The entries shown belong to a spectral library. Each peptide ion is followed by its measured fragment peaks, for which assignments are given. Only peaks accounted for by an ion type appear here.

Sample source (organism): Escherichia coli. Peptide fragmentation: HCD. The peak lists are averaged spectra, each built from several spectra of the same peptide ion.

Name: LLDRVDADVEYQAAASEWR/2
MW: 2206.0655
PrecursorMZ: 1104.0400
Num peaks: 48
158.092 3 y1-NH3
159.092 5 imm W
175.119 33 y1
199.180 4 a2
227.175 3 b2
344.171 14 y2-NH3
361.198 73 y2
481.276 5 b4-NH3
498.303 13 b4
560.247 3 y4-NH3
577.273 6 y4
597.372 4 b5
631.283 3 y5-NH3
648.308 7 y5
695.367 6 b6-NH3
712.398 86 b6
719.348 7 y6
744.868 3 b13^2
783.435 6 b7
790.383 9 y7
881.436 3 b8-NH3
898.461 100 b8
918.442 7 y8
924.932 3 y16-NH3^2
933.441 59 y16^2
990.955 5 y17^2
997.531 6 b9
1081.506 29 y9
1095.036 21 p-H2O^2
1095.533 37 p-NH3^2
1126.572 23 b10
1210.550 12 y10
1289.639 6 b11
1309.616 85 y11
1406.642 3 y12-H2O
1407.637 4 y12-H2O iso1
1417.693 6 b12
1424.644 10 y12
1460.719 7 a13
1488.729 5 b13
1495.679 59 y13
1559.774 9 b14
1610.720 15 y14
1630.806 6 b15
1709.782 10 y15
1818.885 3 a17
1846.882 35 b17
2032.972 6 b18
P(correct): 0.99